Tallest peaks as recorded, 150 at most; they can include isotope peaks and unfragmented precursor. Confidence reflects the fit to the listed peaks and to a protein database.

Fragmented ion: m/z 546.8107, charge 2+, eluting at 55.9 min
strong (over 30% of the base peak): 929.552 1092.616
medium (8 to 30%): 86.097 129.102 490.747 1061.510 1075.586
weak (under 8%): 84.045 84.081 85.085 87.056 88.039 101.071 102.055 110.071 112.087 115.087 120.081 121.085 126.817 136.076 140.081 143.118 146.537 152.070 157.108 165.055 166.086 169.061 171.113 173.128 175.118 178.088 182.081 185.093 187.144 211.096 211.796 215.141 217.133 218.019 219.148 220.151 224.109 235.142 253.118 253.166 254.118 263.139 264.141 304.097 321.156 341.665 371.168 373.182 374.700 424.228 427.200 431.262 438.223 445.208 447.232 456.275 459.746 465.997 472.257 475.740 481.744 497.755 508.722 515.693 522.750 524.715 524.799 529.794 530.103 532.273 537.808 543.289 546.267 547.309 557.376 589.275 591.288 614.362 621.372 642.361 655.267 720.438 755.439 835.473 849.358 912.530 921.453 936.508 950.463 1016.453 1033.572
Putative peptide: RTDVAVLRY [99%]
Mods: none
Error: -1.7 ppm
Explained intensity: 51%
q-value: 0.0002
Protein match: Angiomotin-like protein 1 (AMOTL1, Q8IY63)
Organism: Homo sapiens
Precursor neutral mass: 1091.607 Da
Explained peaks: imm(L/I) = 86.10 | imm(D) = 88.04 | imm(R-NH3) = 112.09 | imm(Y) = 136.08 | y1 = 182.08 | b5-H2O²⁺ = 263.14 | y2-NH3 = 321.16 | b3 = 373.18 | b8²⁺ = 456.28 | b4 = 472.26 | precursor-H2O²⁺ = 537.81 | b5 = 543.29 | a6 = 614.36 | y5 = 621.37 | b6 = 642.36 | y6 = 720.44 | b7 = 755.44 | y7 = 835.47 | y8 = 936.51 | precursor = 1092.62

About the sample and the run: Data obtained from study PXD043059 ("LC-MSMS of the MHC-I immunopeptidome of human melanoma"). The sample is from Homo sapiens. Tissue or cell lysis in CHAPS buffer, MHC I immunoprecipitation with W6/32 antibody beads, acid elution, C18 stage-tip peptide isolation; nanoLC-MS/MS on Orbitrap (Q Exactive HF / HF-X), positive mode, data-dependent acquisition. Recorded for this sample: extract: MHC class I immunoprecipitated peptides. Protease treatment was omitted before the peptides were measured.